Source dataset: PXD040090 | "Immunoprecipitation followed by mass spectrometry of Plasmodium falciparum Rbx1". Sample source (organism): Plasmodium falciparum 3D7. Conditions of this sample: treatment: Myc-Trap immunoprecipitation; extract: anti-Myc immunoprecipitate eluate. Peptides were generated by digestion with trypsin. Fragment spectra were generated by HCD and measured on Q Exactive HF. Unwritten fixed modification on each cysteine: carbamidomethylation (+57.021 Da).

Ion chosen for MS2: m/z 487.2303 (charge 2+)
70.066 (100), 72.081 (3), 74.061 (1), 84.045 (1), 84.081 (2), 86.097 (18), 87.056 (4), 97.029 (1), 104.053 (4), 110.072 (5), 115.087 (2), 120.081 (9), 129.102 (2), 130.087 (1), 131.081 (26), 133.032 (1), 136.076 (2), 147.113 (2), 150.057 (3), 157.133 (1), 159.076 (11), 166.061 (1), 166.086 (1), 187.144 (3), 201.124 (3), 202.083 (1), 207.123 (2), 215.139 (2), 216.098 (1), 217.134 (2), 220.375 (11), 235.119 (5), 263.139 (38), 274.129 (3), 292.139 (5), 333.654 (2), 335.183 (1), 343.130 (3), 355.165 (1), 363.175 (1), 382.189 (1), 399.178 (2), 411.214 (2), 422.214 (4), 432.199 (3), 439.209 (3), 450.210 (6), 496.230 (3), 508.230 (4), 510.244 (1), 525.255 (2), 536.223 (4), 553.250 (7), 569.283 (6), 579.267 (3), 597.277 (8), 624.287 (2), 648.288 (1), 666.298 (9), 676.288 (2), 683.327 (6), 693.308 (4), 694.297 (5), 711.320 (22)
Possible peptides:
- KM[Oxidation]SFSNLM | 0.99
Chemical formula: C41H68N10O13S2; Monoisotopic mass: 972.4409 Da; Share of listed intensity explained: 25%; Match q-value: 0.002; Source protein: phosphoinositide 5-phosphatase (PF3D7_0705500, Q8IC15); Protein positions: 2123-2130; Organism: Plasmodium falciparum; Measured neutral mass: 972.446 Da; Termini: one end was not made by the enzyme; Order not fixed by the main ion series: K1-S3
Fragment ions: 150.057 [y1 +M], 363.175 [b3 +KM[Oxidation]S], 510.244 [b4 +F], 597.277 [b5 +S], 711.320 [b6 +N], 579.267 [b5-H2O], 693.308 [b6-H2O], 694.297 [b6-NH3], 335.183 [a3], 569.283 [a5], 683.327 [a6], 84.081 [immonium K-NH3], 86.097 [immonium L/I], 87.056 [immonium N], 104.053 [immonium M], 120.081 [immonium F]